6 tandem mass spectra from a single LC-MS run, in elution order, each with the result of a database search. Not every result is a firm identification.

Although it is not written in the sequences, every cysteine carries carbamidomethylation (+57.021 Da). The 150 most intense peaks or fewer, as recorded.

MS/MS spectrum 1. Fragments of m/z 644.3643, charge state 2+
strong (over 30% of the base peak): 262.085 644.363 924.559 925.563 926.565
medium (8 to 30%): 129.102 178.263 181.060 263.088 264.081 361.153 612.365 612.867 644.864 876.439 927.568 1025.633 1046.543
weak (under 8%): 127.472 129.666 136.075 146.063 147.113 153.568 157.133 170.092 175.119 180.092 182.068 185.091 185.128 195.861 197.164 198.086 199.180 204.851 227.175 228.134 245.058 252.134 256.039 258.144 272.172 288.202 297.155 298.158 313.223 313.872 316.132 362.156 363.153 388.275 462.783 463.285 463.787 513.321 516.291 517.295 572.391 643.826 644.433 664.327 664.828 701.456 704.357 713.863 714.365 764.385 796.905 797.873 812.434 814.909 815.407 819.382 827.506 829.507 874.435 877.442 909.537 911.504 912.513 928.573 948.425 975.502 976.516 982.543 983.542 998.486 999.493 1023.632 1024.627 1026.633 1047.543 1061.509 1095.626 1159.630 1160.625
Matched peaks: 175.12 is y1, 272.17 is y2, 313.22 is b3, 516.29 is y4, 517.30 is y4 M+1, 612.37 is p-CH4SO²⁺, 612.87 is p-CH4SO²⁺ M+1, 644.36 is p²⁺, 644.86 is p²⁺ M+1, 812.43 is y7-CH4SO, 876.44 is y7, 877.44 is y7 M+1, 911.50 is y8-CH4SO, 912.51 is y8-CH4SO M+1, 975.50 is y8, 982.54 is y9-CH4SO, 983.54 is y9-CH4SO M+1, 1046.54 is y9, 1047.54 is y9 M+1, 1095.63 is y10-CH4SO, 1159.63 is y10, 1160.63 is y10 M+1
ID: KLAVNM[Oxidation]VPFPR, strong, 90%
Error: -2.2 ppm | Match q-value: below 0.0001
Likely interfering peptide: ILIEDSDQNLK [z=2] - 147.11 is y1, 227.18 is b2, 704.36 is y6, 819.38 is y7, 948.43 is y8, 1061.51 is y9

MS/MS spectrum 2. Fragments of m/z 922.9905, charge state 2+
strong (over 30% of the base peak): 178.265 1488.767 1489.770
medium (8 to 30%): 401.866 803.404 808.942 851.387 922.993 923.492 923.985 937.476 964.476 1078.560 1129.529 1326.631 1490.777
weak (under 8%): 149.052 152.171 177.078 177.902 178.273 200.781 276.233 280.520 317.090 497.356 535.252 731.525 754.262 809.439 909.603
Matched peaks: 535.25 is y4, 808.94 is y14²⁺, 809.44 is y14²⁺ M+1, 851.39 is y7, 922.99 is p²⁺, 923.49 is p²⁺ M+1, 964.48 is y8, 1488.77 is y13, 1489.77 is y13 M+1, 1490.78 is y13 M+2
ID: DLKPSNLLINTTCDLK, weak, 45%; DLKPSNLLLNTTCDLK, weak, 45%
The sequence fits with Ile and with Leu.

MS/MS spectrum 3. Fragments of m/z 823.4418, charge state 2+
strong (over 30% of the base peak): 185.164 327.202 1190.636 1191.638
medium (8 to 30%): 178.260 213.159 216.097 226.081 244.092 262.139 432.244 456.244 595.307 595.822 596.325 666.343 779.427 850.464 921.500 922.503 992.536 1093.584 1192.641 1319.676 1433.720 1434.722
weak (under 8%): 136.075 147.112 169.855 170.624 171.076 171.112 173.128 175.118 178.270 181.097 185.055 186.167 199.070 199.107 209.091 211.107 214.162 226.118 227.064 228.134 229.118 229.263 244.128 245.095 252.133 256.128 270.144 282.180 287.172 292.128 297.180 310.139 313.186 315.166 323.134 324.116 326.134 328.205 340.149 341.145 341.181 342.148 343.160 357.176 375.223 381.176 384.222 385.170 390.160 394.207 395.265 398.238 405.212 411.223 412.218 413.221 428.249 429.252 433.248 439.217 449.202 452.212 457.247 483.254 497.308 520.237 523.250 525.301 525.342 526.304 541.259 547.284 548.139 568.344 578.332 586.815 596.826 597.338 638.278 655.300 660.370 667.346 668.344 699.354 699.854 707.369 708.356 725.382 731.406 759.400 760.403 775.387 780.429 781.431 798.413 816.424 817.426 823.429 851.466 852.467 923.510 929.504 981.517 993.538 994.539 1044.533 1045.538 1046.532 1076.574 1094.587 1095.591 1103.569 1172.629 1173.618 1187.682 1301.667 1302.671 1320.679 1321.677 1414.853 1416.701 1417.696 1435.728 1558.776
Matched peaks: 136.08 is immonium Y, 147.11 is y1, 171.11 is GL internal, 181.10 is PT-H2O internal, 185.16 is a2, 186.17 is a2 M+1, 199.11 is PT internal, 213.16 is b2, 214.16 is b2 M+1, 216.10 is NE-CO internal, 226.08 is NE-H2O internal, 228.13 is IN internal, 229.12 is LD internal, 244.09 is NE internal, 244.13 is y2-H2O, 245.10 is NE internal M+1, 252.13 is PTA-H2O internal, 262.14 is y2, 270.14 is PTA internal, 292.13 is AYG internal, 315.17 is TAAA internal, 323.13 is NEP-H2O internal, 327.20 is b3, 328.21 is b3 M+1, 341.15 is NEP internal, 341.18 is PTAA internal, 342.15 is NEP internal M+1, 357.18 is INE internal, 375.22 is y3, 405.21 is LAYG internal, 412.22 is PTAAA internal, 413.22 is PTAAA internal M+1, 428.25 is a4, 429.25 is a4 M+1, 432.24 is y4, 433.25 is y4 M+1, 439.22 is b4-NH3, 449.20 is YGLD internal, 456.24 is b4, 457.25 is b4 M+1, 525.30 is PTAAAL internal, 526.30 is PTAAAL internal M+1, 586.82 is y12-H2O²⁺, 595.31 is y5, 595.82 is y12²⁺, 596.33 is y12²⁺ M+1, 596.83 is y12²⁺ M+2, 666.34 is y6, 667.35 is y6 M+1, 668.34 is y6 M+2, 707.37 is b7-H2O, 708.36 is b7-NH3, 725.38 is b7, 779.43 is y7, 780.43 is y7 M+1, 781.43 is y7 M+2, 850.46 is y8, 851.47 is y8 M+1, 852.47 is y8 M+2, 921.50 is y9, 922.50 is y9 M+1, 923.51 is y9 M+2, 992.54 is y10, 993.54 is y10 M+1, 994.54 is y10 M+2, 1093.58 is y11, 1094.59 is y11 M+1, 1095.59 is y11 M+2, 1172.63 is y12-H2O, 1173.62 is y12-NH3, 1190.64 is y12, 1191.64 is y12 M+1, 1192.64 is y12 M+2, 1301.67 is y13-H2O, 1302.67 is y13-H2O M+1, 1319.68 is y13, 1320.68 is y13 M+1, 1321.68 is y13 M+2, 1416.70 is y14-NH3, 1417.70 is y14-NH3 M+1, 1433.72 is y14, 1434.72 is y14 M+1, 1435.73 is y14 M+2
ID: VINEPTAAALAYGLDK, very strong, 99%
Error: -2.0 ppm | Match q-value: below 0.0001 | Protein: Stress-70 protein, mitochondrial (A0A096MUK6)

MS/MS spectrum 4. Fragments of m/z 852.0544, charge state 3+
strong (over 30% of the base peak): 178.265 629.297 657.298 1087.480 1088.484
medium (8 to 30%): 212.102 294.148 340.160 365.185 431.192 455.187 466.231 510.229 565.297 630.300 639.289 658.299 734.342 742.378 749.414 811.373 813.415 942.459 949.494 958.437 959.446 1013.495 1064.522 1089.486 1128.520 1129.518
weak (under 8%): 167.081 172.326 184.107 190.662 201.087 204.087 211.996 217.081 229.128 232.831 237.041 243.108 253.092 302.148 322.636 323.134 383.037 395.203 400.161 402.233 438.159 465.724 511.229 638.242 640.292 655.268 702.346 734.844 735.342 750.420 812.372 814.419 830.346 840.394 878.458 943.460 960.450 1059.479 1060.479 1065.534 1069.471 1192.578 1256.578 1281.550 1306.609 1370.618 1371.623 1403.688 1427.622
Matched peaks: 184.11 is PN-CO internal, 201.09 is AE internal, 212.10 is PN internal, 243.11 is NQ internal, 253.09 is HD internal, 294.15 is y2, 302.15 is FPG internal, 340.16 is PNQ internal, 365.19 is y3, 395.20 is b4, 400.16 is HDF internal, 402.23 is y4-CH4SO, 431.19 is PGFE internal, 455.19 is PNQD internal, 466.23 is y4, 510.23 is b5, 511.23 is b5 M+1, 565.30 is y5-CH4SO, 629.30 is y5, 630.30 is y5 M+1, 639.29 is b6-H2O, 640.29 is b6-H2O M+1, 655.27 is PNQDAE internal, 657.30 is b6, 658.30 is b6 M+1, 702.35 is y13-CH4SO²⁺, 734.34 is y13²⁺, 734.84 is y13²⁺ M+1, 735.34 is y13²⁺ M+2, 742.38 is y6, 749.41 is y7-CH4SO, 750.42 is y7-CH4SO M+1, 811.37 is b8, 812.37 is b8 M+1, 813.42 is y7, 814.42 is y7 M+1, 878.46 is y8-CH4SO, 942.46 is y8, 943.46 is y8 M+1, 949.49 is y9-CH4SO, 958.44 is b9, 959.45 is b9 M+1, 960.45 is b9 M+2, 1013.50 is y9, 1064.52 is y10-CH4SO, 1065.53 is y10-CH4SO M+1, 1069.47 is b10-H2O, 1087.48 is b10, 1088.48 is b10 M+1, 1089.49 is b10 M+2, 1128.52 is y10, 1129.52 is y10 M+1, 1192.58 is y11-CH4SO, 1256.58 is y11, 1281.55 is b12-NH3, 1370.62 is y12, 1371.62 is y12 M+1
ID: GSIHDFPGFEPNQDAEALYTAM[Oxidation]K, very strong, 99%
Error: -2.7 ppm | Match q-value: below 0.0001 | Protein: Annexin (ANXA6, A0A2I3LXD9)

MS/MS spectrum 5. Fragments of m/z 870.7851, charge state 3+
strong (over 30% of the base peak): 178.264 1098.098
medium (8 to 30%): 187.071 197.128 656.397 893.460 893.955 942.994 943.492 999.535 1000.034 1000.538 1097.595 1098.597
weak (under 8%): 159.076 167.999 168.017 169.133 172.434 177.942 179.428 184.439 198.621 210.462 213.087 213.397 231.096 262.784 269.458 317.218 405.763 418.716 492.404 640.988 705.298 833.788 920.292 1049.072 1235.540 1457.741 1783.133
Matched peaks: 159.08 is a2, 187.07 is b2, 317.22 is y3, 656.40 is y6, 893.46 is y17²⁺, 893.96 is y17²⁺ M+1, 942.99 is y18²⁺, 943.49 is y18²⁺ M+1, 999.54 is y19²⁺, 1000.03 is y19²⁺ M+1, 1000.54 is y19²⁺ M+2, 1049.07 is y20²⁺, 1097.60 is y21²⁺, 1098.10 is y21²⁺ M+1, 1098.60 is y21²⁺ M+2, 1457.74 is y13
ID: GEETPVIVGSALCALEGRDPELGLK, strong, 90%
Error: -1.4 ppm | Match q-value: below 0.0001 | Protein: Elongation factor Tu (TUFM, A0A096NHN3)

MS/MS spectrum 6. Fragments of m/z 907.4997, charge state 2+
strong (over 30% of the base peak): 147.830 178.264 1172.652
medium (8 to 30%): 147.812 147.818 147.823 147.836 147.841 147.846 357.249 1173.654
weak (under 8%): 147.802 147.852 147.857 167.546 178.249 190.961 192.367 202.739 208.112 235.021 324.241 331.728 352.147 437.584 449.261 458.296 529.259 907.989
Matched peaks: 357.25 is y3, 458.30 is y4, 529.26 is b5, 1172.65 is y10, 1173.65 is y10 M+1
ID: ASQELIPIEDFITPLK, strong, 90%
Error: -1.4 ppm | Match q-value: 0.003 | Protein: Large ribosomal subunit protein mL40 (MRPL40, A0A096NRC1)

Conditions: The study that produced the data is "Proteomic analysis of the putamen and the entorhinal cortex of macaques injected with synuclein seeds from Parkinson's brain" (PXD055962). Putamen and entorhinal cortex patches lysed in RIPA; 5 µg protein short SDS-PAGE, in-gel trypsin digestion, peptide extraction; label-free LC-MS/MS on Orbitrap Fusion Lumos. Experimental condition: organism: Papio (baboon). The digesting enzyme was trypsin. Fragmentation by HCD; spectra measured on Orbitrap Fusion Lumos.